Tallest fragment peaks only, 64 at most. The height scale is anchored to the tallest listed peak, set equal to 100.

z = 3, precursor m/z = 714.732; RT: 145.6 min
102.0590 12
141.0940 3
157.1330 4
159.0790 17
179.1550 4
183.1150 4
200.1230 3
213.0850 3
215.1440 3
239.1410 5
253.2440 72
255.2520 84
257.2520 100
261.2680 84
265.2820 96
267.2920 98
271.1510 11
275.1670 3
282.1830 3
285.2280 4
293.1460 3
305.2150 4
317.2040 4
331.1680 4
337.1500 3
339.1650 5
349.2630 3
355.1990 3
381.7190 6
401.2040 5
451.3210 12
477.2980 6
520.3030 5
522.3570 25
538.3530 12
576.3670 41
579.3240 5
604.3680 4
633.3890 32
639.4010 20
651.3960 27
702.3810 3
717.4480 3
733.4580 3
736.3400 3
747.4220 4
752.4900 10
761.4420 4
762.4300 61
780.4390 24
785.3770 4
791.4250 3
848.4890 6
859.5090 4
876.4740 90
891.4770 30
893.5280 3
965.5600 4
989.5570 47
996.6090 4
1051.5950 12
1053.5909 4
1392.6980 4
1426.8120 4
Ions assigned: 305.2150 -> intact tag, 451.3210 -> y1, 520.3030 -> b3, 538.3530 -> y2, 633.3890 -> b4, 639.4010 -> y3, 752.4900 -> y4, 762.4300 -> b5, 891.4770 -> b6
Peptide call: (tmtpro)-SAGLEEIEQELTSK(tmtpro) [99%]
Formula: C80[13C]14H158N18[15N]4O33 | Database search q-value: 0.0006 | Stretches of unproven order: S1-G3, I7-E10

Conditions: Sample organism: Cricetulus griseus. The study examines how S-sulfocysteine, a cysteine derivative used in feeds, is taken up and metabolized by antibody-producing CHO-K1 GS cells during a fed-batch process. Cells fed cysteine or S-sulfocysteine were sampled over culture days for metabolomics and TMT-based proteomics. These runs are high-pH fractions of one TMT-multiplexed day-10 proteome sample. The sample: run type: fraction series; strain: CHO-K1 GS; material: cells; extract: tryptic peptides, high pH reversed-phase fraction; fraction: fraction 2. Digestion enzyme: trypsin. The mass spectrometer used for acquisition was timsTOF Pro.